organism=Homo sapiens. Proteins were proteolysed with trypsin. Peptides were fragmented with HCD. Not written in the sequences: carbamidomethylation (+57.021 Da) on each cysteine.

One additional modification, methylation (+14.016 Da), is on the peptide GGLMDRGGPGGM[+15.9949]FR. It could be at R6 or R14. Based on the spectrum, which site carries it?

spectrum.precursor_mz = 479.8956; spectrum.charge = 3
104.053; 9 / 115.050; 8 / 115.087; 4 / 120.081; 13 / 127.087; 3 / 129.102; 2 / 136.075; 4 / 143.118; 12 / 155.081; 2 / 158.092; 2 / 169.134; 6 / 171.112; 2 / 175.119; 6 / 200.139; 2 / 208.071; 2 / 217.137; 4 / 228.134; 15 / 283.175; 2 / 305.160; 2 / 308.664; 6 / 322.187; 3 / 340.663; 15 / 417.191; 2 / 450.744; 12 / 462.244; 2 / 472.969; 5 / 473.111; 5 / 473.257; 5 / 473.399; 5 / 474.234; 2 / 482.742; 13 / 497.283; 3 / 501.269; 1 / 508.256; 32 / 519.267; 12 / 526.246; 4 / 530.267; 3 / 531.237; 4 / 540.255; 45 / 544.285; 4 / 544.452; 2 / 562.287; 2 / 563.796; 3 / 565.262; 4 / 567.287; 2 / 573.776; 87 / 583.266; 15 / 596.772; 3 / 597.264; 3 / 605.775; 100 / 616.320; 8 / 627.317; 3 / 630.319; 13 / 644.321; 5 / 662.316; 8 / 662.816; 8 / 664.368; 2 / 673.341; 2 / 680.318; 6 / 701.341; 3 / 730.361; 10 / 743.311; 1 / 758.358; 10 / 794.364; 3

R6 is the site: GGLMDR[+14.0157]GGPGGM[+15.9949]FR. When tested against y6^2 at 340.663, y5 at 583.266 and b8 at 758.358, the placement at R6 holds and the placement at R14 does not.

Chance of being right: 99%
Matched peaks:
104.053,Imm-M
115.050,b2
120.081,Imm-F
127.087,internal GP-28
143.118,internal GL-28
155.081,internal GP
158.092,y1-17
171.112,internal GL
175.119,y1
200.139,a3
228.134,b3
305.160,y2-17
308.664,y6-64^2
322.187,y2
340.663,y6^2
417.191,internal MDR[+14.0157]
450.744,y9-64^2
462.244,y4-64
474.234,y9-17^2
482.742,y9^2
508.256,y10-64^2
519.267,y5-64
526.246,y4
540.255,y10^2
573.776,y11-64^2
583.266,y5
596.772,y11-18^2
597.264,y11-17^2
605.775,y11^2
616.320,a6
630.319,y12-64^2
644.321,b6
662.316,y12^2
662.816,y12^2 isotope
673.341,a7
680.318,y6
701.341,b7
730.361,a8
758.358,b8
794.364,y8